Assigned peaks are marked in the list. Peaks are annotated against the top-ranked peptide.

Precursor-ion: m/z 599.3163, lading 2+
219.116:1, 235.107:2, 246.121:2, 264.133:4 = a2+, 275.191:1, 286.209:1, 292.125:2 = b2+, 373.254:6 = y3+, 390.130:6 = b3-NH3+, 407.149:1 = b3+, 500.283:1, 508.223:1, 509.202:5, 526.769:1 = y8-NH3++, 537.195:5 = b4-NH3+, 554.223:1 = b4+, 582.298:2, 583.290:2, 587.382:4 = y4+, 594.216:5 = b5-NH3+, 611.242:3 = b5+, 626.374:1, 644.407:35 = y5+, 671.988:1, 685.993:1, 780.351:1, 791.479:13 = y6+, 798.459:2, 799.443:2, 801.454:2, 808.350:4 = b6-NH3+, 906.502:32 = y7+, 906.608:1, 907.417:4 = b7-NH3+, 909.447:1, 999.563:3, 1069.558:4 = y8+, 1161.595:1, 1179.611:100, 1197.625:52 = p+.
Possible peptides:
1. QYDFGK[hydroxyisobutyryl]VVR | probable, 90%
Formula: C55H84N14O16
Calculated monoisotopic mass: 1196.6190 Da
Precursor mass error: -0.8 ppm
Source protein: Isoleucine--tRNA ligase, mitochondrial (Iars2, Q8BIJ6)
Protein's organism: Mus musculus
Residues the ladder does not order: V7-R9

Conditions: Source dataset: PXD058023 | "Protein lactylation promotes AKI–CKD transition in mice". The sample comes from Mus musculus. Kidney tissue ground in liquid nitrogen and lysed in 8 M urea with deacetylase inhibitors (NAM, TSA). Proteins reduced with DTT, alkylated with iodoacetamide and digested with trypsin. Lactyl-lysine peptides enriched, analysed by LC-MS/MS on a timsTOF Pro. Sample details: material: kidney. The proteins had been digested by trypsin. Data were collected on timsTOF Pro. These are deconvoluted peaks, so an ion of higher charge, the precursor included, can appear at its 1+ m/z.